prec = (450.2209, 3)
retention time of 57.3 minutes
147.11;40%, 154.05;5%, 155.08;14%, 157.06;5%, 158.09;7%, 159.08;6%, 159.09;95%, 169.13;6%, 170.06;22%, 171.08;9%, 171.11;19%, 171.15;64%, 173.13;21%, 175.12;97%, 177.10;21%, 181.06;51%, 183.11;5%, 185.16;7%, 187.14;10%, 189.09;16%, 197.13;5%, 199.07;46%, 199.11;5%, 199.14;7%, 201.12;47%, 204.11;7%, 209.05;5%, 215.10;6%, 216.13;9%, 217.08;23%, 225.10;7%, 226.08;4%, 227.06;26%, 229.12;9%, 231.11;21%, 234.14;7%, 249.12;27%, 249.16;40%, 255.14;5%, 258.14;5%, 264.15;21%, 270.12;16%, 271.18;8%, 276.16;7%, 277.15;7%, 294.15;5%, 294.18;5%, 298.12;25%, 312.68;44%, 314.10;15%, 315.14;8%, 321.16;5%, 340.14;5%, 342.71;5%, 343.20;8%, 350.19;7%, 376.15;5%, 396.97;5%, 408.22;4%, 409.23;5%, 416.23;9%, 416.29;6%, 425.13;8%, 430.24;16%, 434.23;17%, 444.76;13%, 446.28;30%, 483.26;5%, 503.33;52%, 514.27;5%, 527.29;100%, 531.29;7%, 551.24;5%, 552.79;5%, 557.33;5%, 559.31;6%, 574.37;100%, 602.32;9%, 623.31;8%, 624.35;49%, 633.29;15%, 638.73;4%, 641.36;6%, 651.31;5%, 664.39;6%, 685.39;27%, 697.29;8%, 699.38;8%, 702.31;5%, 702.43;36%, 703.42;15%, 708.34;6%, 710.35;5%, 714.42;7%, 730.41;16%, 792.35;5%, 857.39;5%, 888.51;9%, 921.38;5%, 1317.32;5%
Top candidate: EDSEWQASLRK
Chance of being right: 0.99
Modified residues: none | Precursor error: -0.8 ppm | Cleavages seen: 7 of 10 | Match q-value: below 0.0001 | Order not fixed by the main ion series: E1-D2, S3-E4, L9-R10
Peak annotations:
147.11,y1
159.09,immonium W
217.08,a2
227.06,b2-H2O
314.10,b3-H2O
342.71,y6-H2O^2
343.20,y6-NH3^2
416.29,y3
444.76,y7^2
503.33,y4
552.79,y9^2
574.37,y5
685.39,y6-NH3
702.43,y6
888.51,y7

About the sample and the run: Species of origin: Homo sapiens. The sample: material: primary meningeal cells; extract: tryptic digest, total proteome. The protease here was trypsin. Instrument: Q Exactive HF.